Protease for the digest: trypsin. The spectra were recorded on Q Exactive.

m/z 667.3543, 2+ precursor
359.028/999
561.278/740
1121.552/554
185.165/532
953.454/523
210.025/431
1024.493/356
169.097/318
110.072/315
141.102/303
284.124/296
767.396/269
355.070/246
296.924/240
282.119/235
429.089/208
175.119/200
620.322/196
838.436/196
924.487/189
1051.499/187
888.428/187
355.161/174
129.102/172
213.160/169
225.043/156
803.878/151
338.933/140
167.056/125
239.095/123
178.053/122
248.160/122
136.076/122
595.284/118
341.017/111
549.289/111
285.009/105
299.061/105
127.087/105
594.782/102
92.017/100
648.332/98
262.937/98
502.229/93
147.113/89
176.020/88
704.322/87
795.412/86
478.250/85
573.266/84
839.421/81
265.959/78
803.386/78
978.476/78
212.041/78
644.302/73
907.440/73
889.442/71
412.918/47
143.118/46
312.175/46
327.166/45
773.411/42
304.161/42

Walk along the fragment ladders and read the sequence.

The precursor m/z of 667.3543 at charge 2+ translates to a neutral mass of 1332.694 Da.

y ladder as read from the C-terminus, with water plus a proton (19.018) as the base:
y1 147.113: +128.095 = K
y2 248.160: +101.047 = T
y4 478.250: +230.090 = possibly E + T, or M + V (order not shown)
y5 549.289: +71.039 = A
y6 620.322: +71.033 = A
y7 767.396: +147.074 = F
y8 838.436: +71.040 = A
y9 953.454: +115.018 = D
y10 1024.493: +71.039 = A
y11 1121.552: +97.059 = P
What is left from the last y ion to MH+: 212.15 = possibly L/I + V (order not shown)

Sequence with mass gaps: [212.15]PADAFAA[230.090]TK.

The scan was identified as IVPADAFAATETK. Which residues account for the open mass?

IV accounts for the 212.15 gap (calc. 212.152).
TE accounts for the 230.090 gap (calc. 230.090).
Its calculated mass is 1332.693 Da, and the precursor gives 1332.694.

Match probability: 99%
Peak annotations: {"147.113": "y1", "248.160": "y2", "478.250": "y4", "549.289": "y5", "620.322": "y6", "767.396": "y7", "838.436": "y8", "953.454": "y9", "1024.493": "y10", "1121.552": "y11", "561.278": "y11(2+)", "213.160": "b2", "129.102": "y1-H2O", "185.165": "a2", "284.124": "internal PAD", "355.161": "internal PADA", "502.229": "internal PADAF", "573.266": "internal PADAFA"}